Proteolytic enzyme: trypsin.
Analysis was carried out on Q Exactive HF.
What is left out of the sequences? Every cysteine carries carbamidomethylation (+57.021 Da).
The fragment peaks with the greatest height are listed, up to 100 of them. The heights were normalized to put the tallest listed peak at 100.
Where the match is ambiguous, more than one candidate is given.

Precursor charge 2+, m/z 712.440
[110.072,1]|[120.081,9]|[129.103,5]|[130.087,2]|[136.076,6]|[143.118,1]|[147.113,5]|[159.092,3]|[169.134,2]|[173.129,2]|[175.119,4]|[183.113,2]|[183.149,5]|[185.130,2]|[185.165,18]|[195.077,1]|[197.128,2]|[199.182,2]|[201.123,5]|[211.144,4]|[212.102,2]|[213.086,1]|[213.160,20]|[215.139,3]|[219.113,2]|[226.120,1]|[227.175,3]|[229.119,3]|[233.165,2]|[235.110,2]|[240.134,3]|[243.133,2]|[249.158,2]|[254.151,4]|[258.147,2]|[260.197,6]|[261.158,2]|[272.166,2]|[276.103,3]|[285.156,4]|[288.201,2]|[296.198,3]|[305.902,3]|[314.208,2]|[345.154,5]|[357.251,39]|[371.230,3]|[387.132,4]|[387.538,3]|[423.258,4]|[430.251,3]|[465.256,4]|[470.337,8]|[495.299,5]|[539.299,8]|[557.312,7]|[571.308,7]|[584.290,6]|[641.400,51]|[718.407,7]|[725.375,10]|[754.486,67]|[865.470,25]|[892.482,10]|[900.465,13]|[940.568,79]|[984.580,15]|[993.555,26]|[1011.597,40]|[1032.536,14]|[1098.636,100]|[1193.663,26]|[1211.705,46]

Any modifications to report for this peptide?
None.

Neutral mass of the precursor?
Using (m/z − 1.00728) × 2, the mass is 1422.865 Da.

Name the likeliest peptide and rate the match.
VLLSAWLGNLPLK
Probability: 99%
Not ruled out: none found

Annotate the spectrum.
1098.64 y10
940.57 y8
754.49 y7
641.40 y6
1211.71 y11
1011.60 y9
357.25 y3
213.16 b2
185.17 a2
470.34 y4
260.20 y2
183.15 int LP-CO
147.11 y1
201.12 int LS
129.10 y1-H2O
345.15 int SAW
285.16 int LGN
211.14 int LP
227.18 int LL
296.20 int LLS-H2O
159.09 immonium W
130.09 y1-NH3
183.11 int LS-H2O
314.21 int LLS
173.13 int LS-CO
199.18 int LL-CO